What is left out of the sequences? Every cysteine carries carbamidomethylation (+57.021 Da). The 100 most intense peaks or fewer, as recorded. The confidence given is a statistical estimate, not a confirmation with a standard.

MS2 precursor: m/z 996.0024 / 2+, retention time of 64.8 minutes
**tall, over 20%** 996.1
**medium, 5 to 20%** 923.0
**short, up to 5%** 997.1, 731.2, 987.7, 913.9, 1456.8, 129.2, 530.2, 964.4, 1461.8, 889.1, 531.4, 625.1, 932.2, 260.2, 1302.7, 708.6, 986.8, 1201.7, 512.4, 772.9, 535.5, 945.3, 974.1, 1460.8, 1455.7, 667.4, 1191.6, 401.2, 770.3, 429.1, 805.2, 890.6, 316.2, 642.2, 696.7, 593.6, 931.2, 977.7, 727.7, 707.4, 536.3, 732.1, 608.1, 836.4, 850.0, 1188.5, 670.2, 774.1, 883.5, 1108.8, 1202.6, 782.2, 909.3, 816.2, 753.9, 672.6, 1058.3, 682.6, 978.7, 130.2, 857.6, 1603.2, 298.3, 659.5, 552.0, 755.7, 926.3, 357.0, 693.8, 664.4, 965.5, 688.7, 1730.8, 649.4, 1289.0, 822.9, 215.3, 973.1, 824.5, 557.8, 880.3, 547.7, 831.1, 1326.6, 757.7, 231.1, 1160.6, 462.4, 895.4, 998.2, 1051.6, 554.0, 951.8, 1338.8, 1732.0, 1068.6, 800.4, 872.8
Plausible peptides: unassigned
Observed mass: 1989.990 Da

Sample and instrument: Taxonomy: Methylorubrum extorquens PA1. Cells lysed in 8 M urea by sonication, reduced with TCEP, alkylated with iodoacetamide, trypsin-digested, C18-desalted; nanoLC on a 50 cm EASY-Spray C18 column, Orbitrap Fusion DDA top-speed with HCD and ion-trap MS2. Experimental condition: strain: PA1; material: bacterial cells. Digested with trypsin. The instrument in this experiment was Orbitrap Fusion; ions were fragmented by HCD. Fragment masses are of low resolution, good to about 0.5 m/z.